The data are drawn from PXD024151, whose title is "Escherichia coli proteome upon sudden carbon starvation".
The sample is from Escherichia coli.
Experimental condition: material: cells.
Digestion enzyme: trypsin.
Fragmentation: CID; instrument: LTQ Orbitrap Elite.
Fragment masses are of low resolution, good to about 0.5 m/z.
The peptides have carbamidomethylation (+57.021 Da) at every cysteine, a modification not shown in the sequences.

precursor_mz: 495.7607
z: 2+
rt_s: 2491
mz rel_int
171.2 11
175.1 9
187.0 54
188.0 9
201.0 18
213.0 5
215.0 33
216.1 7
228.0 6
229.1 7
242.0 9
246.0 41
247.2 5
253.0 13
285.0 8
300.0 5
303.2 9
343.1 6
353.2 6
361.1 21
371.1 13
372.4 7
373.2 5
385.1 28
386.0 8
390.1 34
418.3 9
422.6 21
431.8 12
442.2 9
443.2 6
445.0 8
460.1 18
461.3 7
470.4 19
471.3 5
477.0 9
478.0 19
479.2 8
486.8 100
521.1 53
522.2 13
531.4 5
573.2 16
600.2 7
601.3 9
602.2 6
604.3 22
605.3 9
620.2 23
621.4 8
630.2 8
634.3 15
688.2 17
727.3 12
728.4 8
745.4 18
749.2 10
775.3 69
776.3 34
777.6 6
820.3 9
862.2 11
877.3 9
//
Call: AGSSDIVDVK
How sure: very high
Error: +3.9 ppm
Matched intensity: 38%
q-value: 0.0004
From protein: 23S rRNA (uracil(1939)-C(5))-methyltransferase RlmD (rlmD, Q8XED8)
Organism: Escherichia coli
Neutral mass: 989.507 Da
Order not shown by the fragments: A1-G2, V9-K10
Explained peaks: y2 246.0; y3 361.1; y4 460.1; y5 573.2; y6 688.2; y7 775.3; y8 862.2; y8²⁺ 431.8; b7 630.2; y2-H2O 228.0; y2-NH3 229.1; y3-H2O 343.1; b4-H2O 285.0; b8-H2O 727.3; precursor-H2O²⁺ 486.8; y4 iso1 461.3; y7 iso1 776.3